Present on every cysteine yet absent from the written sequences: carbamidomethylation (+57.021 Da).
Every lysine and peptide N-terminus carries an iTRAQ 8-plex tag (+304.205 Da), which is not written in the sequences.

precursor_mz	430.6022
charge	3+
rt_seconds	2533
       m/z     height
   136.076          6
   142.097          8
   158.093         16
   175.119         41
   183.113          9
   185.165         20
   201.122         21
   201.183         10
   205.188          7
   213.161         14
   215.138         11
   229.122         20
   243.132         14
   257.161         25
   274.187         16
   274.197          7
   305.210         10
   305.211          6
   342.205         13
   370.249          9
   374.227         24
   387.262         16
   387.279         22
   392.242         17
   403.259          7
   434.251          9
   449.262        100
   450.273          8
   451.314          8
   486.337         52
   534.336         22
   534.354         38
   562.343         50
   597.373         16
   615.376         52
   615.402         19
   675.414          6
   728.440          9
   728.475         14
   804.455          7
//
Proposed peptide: SGLLEVLVR
P(correct): 99%
Calculated mass: 1288.8021 Da; Precursor mass error: -13.4 ppm; Cleavages seen: 8 of 8; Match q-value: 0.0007; Protein: Syntrophin beta 1 (SNTB1, A0ABI7Y0W7); Position in protein: 25-33; Organism: Felis catus
What each peak is:
158.093  y1-NH3
175.119  y1
215.138  int. LE-CO
243.132  int. LE
257.161  y2-NH3
274.187  y2
305.210  whole tag
370.249  y3-NH3
387.262  y3
392.242  b1
449.262  b2
486.337  y4
534.354  a3
562.343  b3
597.373  y5-H2O
615.376  y5
728.475  y6

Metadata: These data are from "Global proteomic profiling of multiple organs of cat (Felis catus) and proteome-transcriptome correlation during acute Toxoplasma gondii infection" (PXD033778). The sample analysed here came from Felis catus. Sample conditions: time: 7 days post-infection. Proteolytic enzyme: trypsin. Spectra from TripleTOF 5600.